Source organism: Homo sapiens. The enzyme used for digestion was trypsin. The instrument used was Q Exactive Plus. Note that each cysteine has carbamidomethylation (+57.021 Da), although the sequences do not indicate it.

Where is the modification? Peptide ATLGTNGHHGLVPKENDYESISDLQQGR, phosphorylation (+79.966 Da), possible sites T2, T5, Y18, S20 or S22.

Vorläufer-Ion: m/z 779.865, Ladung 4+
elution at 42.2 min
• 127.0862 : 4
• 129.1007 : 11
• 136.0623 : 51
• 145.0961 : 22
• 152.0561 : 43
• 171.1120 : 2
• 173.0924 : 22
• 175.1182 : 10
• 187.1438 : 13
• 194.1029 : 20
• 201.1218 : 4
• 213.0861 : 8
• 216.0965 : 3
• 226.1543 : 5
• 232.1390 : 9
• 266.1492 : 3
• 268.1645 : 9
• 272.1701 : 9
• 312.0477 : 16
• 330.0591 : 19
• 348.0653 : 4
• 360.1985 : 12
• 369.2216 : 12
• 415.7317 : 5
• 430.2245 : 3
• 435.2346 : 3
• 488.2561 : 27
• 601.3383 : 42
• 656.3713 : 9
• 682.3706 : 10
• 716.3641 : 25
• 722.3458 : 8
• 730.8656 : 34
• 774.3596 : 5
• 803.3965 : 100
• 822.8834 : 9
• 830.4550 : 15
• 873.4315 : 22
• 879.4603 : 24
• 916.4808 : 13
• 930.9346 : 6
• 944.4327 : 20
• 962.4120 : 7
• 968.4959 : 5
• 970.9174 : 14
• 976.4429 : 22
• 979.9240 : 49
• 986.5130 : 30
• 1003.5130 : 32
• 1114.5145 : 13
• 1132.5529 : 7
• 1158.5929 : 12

The assignment to Y18 agrees with y(9) at 1003.5130 and y(10) at 1132.5529, while the assignment to S20 does not. y(7) at 803.3965, y(8) at 916.4808 and y(9) at 1003.5130 can be explained by Y18 but not by S22. Putting the modification on Y18 matches y(16) 2+ at 979.9240, y(19) 2+ at 1114.5145 and b(12) at 1158.5929; putting it on T5 does not. The site is Y18, that is, ATLGTNGHHGLVPKENDY(ph)ESISDLQQGR.

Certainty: 95%
Ions assigned:
y(1)	175.1182
y(2)	232.1390
y(3)	360.1985
y(4)	488.2561
y(5)	601.3383
y(6)	716.3641
y(7)	803.3965
y(8)	916.4808
y(9)	1003.5130
y(10)	1132.5529
y(16) 2+	979.9240
y(19) 2+	1114.5145
y(25) 3+	944.4327
b(2)	173.0924
b(12)	1158.5929
y(16)-H2O 2+	970.9174
b(3)-H2O	268.1645
a(2)	145.0961
int(LG)	171.1120
int(SI)	201.1218
int(TN)	216.0965
int(PK)	226.1543